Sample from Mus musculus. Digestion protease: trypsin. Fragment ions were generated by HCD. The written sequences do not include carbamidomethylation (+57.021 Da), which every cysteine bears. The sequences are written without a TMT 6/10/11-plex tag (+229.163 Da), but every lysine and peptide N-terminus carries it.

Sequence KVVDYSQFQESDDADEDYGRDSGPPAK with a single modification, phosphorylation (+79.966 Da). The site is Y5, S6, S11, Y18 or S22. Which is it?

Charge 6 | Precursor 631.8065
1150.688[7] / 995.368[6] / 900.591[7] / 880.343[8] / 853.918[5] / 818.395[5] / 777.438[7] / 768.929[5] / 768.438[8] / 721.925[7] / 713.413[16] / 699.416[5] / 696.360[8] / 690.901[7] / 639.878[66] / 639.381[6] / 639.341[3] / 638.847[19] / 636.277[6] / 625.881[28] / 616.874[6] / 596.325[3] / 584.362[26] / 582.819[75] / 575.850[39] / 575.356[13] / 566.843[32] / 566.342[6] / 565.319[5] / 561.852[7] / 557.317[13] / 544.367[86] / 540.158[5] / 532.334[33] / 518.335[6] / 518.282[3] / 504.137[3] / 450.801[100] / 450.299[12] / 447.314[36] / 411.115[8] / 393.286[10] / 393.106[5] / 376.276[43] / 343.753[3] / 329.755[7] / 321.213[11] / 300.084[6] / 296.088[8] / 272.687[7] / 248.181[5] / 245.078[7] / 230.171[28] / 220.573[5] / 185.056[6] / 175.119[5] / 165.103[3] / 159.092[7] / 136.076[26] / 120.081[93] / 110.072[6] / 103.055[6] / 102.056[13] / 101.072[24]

The site turns out to be S11: KVVDYSQFQES[Phospho]DDADEDYGRDSGPPAK. The evidence from b6^2+ at 575.850, b7^2+ at 639.878 and b8^2+ at 713.413 fits S11 and not S6. On the basis of b5^2+ at 532.334, b6^2+ at 575.850 and b7^2+ at 639.878, the site that fits is S11, not Y5. ion(s): y10^2+ at 638.847, y11^2+ at 696.360 and y14^2+ at 853.918 | fits: S11 | does not fit: Y18.

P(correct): 0.98
Matched peaks: 450.801 b4^2+, 120.081 imm(F), 544.367 y3, 639.878 b7^2+, 376.276 y1, 575.850 b6^2+, 447.314 y2, 532.334 b5^2+, 566.843 b6-H2O^2+, 230.171 whole tag, 136.076 imm(Y), 101.072 imm(Q), 638.847 y10^2+, 713.413 b8^2+, 557.317 y9^2+, 102.056 imm(E), 321.213 y4^2+, 393.286 b3^2+, 696.360 y11^2+, 272.687 y3^2+, 245.078 internal-DE, 1150.688 b6, 777.438 b9^2+, 900.591 b4, 853.918 y14^2+, 818.395 y13^2+, 768.929 b9-NH3^2+, 343.753 b2^2+